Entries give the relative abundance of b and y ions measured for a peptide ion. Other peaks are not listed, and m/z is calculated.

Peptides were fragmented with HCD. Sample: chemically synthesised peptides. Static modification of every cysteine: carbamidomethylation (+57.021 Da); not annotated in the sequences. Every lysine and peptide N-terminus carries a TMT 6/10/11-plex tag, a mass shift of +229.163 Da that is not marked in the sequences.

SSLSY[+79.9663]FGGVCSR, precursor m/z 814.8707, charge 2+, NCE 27
175.119 [81] [y(1)] 262.151 [43] [y(2)] 317.202 [75] [b(1)]
404.234 [64] [b(2)] 422.182 [95] [y(3)] 517.318 [100] [b(3)]
578.271 [52] [y(5)] 604.350 [30] [b(4)] 635.293 [38] [y(6)]
847.380 [29] [b(5)] 994.448 [39] [b(6)] 1051.470 [23] [b(7)]
1108.491 [37] [b(8)] 1112.423 [82] [y(9)] 1207.560 [92] [b(9)]
1225.507 [40] [y(10)] 1312.539 [34] [y(11)]

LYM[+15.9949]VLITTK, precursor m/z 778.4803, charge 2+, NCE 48
343.254 [100] [b(1)] 376.276 [40] [y(1)] 477.323 [29] [y(2)]
506.318 [56] [b(2)] 578.371 [26] [y(3)] 653.353 [8] [b(3)]
691.455 [10] [y(4)] 752.421 [2] [b(4)] 804.539 [5] [y(5)]
903.608 [2] [y(6)]

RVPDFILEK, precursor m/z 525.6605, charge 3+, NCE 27
193.639 [1] [b(1)²⁺] 243.174 [1] [b(2)²⁺] 309.705 [3] [y(3)²⁺]
349.213 [100] [b(4)²⁺] 376.276 [11] [y(1)] 386.271 [1] [b(1)]
422.748 [8] [b(5)²⁺] 479.290 [17] [b(6)²⁺] 505.318 [21] [y(2)]
535.832 [13] [b(7)²⁺] 600.353 [4] [b(8)²⁺] 618.402 [18] [y(3)]
697.419 [2] [b(4)] 731.486 [3] [y(4)] 844.488 [2] [b(5)]
878.555 [17] [y(5)] 957.572 [1] [b(6)]

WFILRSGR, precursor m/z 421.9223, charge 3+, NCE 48
175.119 [100] [y(1)] 232.140 [34] [y(2)] 238.140 [4] [y(4)²⁺]
294.682 [8] [y(5)²⁺] 319.172 [100] [y(3)] 351.224 [9] [y(6)²⁺]
424.759 [17] [y(7)²⁺] 475.274 [2] [y(4)] 563.318 [69] [b(2)]
588.358 [3] [y(5)] 676.402 [9] [b(3)] 701.442 [2] [y(6)]
789.486 [7] [b(4)] 848.510 [3] [y(7)]

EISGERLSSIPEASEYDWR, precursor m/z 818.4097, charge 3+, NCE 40
175.119 [21] [y(1)] 359.213 [13] [b(1)] 361.198 [100] [y(2)]
451.251 [5] [b(6)²⁺] 472.297 [7] [b(2)] 476.225 [1] [y(3)]
551.309 [2] [b(8)²⁺] 559.329 [6] [b(3)] 594.825 [8] [b(9)²⁺]
616.350 [5] [b(4)] 639.289 [4] [y(4)] 651.367 [7] [b(10)²⁺]
699.893 [2] [b(11)²⁺] 745.393 [7] [b(5)] 764.414 [11] [b(12)²⁺]
768.331 [1] [y(5)] 799.933 [4] [b(13)²⁺] 843.449 [4] [b(14)²⁺]
854.918 [1] [y(14)²⁺] 855.363 [3] [y(6)] 907.970 [4] [b(15)²⁺]
926.400 [8] [y(7)] 989.502 [1] [b(16)²⁺] 1047.016 [8] [b(17)²⁺]
1048.008 [4] [y(18)²⁺] 1055.443 [3] [y(8)] 1140.055 [1] [b(18)²⁺]
1152.496 [18] [y(9)] 1188.642 [3] [b(9)] 1265.580 [1] [y(10)]
1301.726 [3] [b(10)] 1352.612 [2] [y(11)] 1439.644 [2] [y(12)]
1552.728 [1] [y(13)]

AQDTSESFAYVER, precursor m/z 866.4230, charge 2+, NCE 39
175.119 [100] [y(1)] 301.207 [49] [b(1)] 304.162 [11] [y(2)]
403.230 [9] [y(3)] 429.266 [25] [b(2)] 544.293 [60] [b(3)]
566.293 [11] [y(4)] 637.330 [8] [y(5)] 645.341 [17] [b(4)]
732.373 [11] [b(5)] 784.399 [6] [y(6)] 861.415 [19] [b(6)]
871.431 [21] [y(7)] 948.447 [24] [b(7)] 1000.473 [4] [y(8)]
1087.505 [7] [y(9)] 1095.516 [11] [b(8)] 1166.553 [17] [b(9)]
1188.553 [27] [y(10)] 1303.580 [6] [y(11)] 1329.616 [4] [b(10)]
1428.684 [1] [b(11)] 1431.639 [4] [y(12)] 1557.727 [3] [b(12)]

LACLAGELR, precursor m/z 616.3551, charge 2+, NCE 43
175.119 [89] [y(1)] 288.203 [100] [y(2)] 343.254 [42] [b(1)]
414.291 [29] [b(2)] 474.267 [6] [y(4)] 545.304 [9] [y(5)]
574.322 [46] [b(3)] 658.388 [7] [y(6)] 687.406 [23] [b(4)]
758.443 [16] [b(5)] 815.465 [20] [b(6)] 818.419 [8] [y(7)]
889.456 [18] [y(8)] 944.507 [15] [b(7)]